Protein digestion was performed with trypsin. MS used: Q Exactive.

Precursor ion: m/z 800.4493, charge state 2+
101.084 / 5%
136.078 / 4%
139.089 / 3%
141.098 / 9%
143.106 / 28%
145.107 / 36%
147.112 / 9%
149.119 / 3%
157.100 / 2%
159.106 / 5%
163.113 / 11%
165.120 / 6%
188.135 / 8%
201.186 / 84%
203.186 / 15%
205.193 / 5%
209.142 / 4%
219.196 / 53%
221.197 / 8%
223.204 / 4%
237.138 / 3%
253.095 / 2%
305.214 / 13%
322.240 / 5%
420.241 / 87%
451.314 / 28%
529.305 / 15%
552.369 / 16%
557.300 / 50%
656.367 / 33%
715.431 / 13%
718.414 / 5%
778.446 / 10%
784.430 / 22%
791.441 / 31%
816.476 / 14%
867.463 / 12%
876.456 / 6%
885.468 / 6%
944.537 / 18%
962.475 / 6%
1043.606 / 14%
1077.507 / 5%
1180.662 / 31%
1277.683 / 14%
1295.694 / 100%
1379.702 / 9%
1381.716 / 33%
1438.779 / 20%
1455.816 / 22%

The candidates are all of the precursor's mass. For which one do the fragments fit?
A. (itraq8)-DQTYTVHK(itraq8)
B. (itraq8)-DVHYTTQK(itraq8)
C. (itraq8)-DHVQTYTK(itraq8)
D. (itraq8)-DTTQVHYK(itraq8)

C. Totals of matched b and y ions: 3 for A, 5 for B, 12 for C and 3 for D.

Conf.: 99%
Peak assignments: 451.314: y(1), 552.369: y(2), 715.431: y(3), 816.476: y(4), 944.537: y(5), 1043.606: y(6), 1180.662: y(7), 420.241: b(1), 557.300: b(2), 656.367: b(3), 784.430: b(4), 885.468: b(5), 867.463: b(5)-18, 529.305: a(2), 791.441: p-18(2+), 136.078: Imm-Y, 305.214: intact tag